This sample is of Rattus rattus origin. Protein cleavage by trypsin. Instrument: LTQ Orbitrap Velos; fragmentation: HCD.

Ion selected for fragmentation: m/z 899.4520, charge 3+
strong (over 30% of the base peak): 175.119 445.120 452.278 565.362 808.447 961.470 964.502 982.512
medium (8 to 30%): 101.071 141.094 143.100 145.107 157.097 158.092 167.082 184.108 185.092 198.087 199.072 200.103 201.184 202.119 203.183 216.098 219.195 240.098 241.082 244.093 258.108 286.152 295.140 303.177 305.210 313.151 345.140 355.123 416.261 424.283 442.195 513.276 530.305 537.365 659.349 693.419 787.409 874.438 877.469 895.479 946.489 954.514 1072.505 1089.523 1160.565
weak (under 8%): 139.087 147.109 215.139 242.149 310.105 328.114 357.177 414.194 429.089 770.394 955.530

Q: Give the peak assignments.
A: y1 at 175.12, y2 at 303.18, y3 at 416.26, y4 at 530.31, y5 at 659.35, y6 at 787.41, y7 at 874.44, y8 at 961.47, y9 at 1089.52, y10 at 1160.57, b1 at 452.28, b2 at 565.36, b3 at 693.42, b4 at 808.45, b5 at 895.48, b6 at 982.51, y1-NH3 at 158.09, y2-NH3 at 286.15, y4-NH3 at 513.28, y9-NH3 at 1072.51, b5-H2O at 877.47, b6-H2O at 964.50, a1 at 424.28, a2 at 537.37, a6 at 954.51, SP-CO internal at 157.10, SP-H2O internal at 167.08, SP internal at 185.09, SQ-H2O internal at 198.09, AQ internal at 200.10, SQ internal at 216.10, QE-H2O internal at 240.10, LQ internal at 242.15, QD internal at 244.09, QE internal at 258.11, PSQ-H2O internal at 295.14, PSQ internal at 313.15, SQE internal at 345.14, LQD internal at 357.18, PSQE internal at 442.20, imm Q at 101.07, whole tag at 305.21, a6 M+1 at 955.53

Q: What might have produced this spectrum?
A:
* [+304.2054]-FLQDSSPSQELAQSSQENLQR (99%)

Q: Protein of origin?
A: Myosin XVB (Myo15b, D3ZUF0, Rattus norvegicus), residues 2728 to 2748 (not unique: other genes encoding it, 1).

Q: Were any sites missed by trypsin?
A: No site was missed.

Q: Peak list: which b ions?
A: b1, b2, b3, b4, b5 and b6.